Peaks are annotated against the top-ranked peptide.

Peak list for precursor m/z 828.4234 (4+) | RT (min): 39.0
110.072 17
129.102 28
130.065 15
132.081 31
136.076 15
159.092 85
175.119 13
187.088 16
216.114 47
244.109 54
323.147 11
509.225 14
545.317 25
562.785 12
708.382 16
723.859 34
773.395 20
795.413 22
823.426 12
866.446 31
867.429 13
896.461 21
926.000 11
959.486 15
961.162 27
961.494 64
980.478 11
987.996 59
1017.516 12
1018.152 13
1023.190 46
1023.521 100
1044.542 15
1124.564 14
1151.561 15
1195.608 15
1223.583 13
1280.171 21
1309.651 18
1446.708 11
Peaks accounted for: 175.119 y1 +R; 545.317 y5; 708.382 y6 +Y; 795.413 y7 +S; 896.461 y8 +T; 1195.608 y11 +GEI; 1309.651 y12 +N; 1446.708 y13 +H; 723.859 y13++; 773.395 y14++ +V; 866.446 y16++ +SV; 959.486 y17++ +W; 987.996 y18++ +G; 1044.542 y19++ +L; 1280.171 y23++; 961.162 y27+++; 1023.190 y28+++ +W; 244.109 b2 +GW; 1223.583 b11; 1151.561 b21++; 216.114 a2; 323.147 int. GGAH; 110.072 imm(H); 136.076 imm(Y); 159.092 imm(W); 961.494 y27+++ iso1; 1023.521 y28+++ iso1
Suggested sequence: GWWGGAHPFNLLGWSVVHNGEITSYGANKR [highly likely, 90%]
Precursor mass error: +12.8 ppm
Intensity explained: 80%
Protein match: Glutamate synthase large subunit archaeal subunit 1 (MMP0080, Q6M138)
Location: 179-208
Protein's organism: Methanococcus maripaludis
Measured neutral mass: 3309.664 Da
Order taken from the database: G1-W2, G4-H7, P8-L11, S15-V16, G20-E21, G26-K29

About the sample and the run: Organisms in this study: Nitratidesulfovibrio vulgaris str. Hildenborough and Methanococcus maripaludis S2. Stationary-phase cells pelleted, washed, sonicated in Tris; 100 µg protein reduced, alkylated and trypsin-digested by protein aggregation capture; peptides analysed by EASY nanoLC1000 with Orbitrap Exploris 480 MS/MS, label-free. Digestion was done with trypsin. Recorded with HCD fragmentation (instrument: Orbitrap Exploris 480).